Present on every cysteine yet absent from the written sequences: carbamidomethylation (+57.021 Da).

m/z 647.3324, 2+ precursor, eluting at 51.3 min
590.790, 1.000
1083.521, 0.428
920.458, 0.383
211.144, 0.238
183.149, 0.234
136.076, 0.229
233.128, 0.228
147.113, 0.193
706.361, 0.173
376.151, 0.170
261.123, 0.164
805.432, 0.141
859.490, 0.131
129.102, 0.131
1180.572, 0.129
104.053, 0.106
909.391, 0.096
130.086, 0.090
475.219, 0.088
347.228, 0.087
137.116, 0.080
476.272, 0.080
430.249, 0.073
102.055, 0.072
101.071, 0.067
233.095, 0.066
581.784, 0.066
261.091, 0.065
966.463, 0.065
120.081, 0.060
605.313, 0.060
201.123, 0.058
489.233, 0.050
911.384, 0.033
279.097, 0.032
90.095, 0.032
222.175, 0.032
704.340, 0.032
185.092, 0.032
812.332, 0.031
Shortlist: {"LPYDVTEESIK": "99%"}
Modifications: none | Formula: C58H92N12O21 | Monoisotopic mass: 1292.6500 Da | Precursor mass error: +0.2 ppm | Matched intensity: 82% | From protein: Eukaryotic translation initiation factor 4B (EIF4B, P23588) | Residues: 103-113 | Protein's organism: Homo sapiens | Measured neutral mass: 1292.650 Da
Ion assignments:
102.055 imm. E
129.102 y1-H2O
130.086 y1-NH3
136.076 imm. Y
147.113 y1
183.149 a2
201.123 int VT
211.144 b2
233.128 int PY-CO
261.123 int PY
279.097 int YD
347.228 y3
376.151 int PYD
475.219 int PYDV
476.272 y4
489.233 b4
581.784 y10-H2O 2+
590.790 y10 2+
605.313 y5
706.361 y6
805.432 y7
920.458 y8
1083.521 y9
1180.572 y10

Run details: The origin of the sample is Homo sapiens. Conditions of this sample: strain: A549; material: cells; treatment: TNF-alpha; extract: FLAG-TNF receptor complex pull-down, in-gel digestion; method: SILAC labelling; fraction: 4. Tandem mass spectra were obtained by HCD.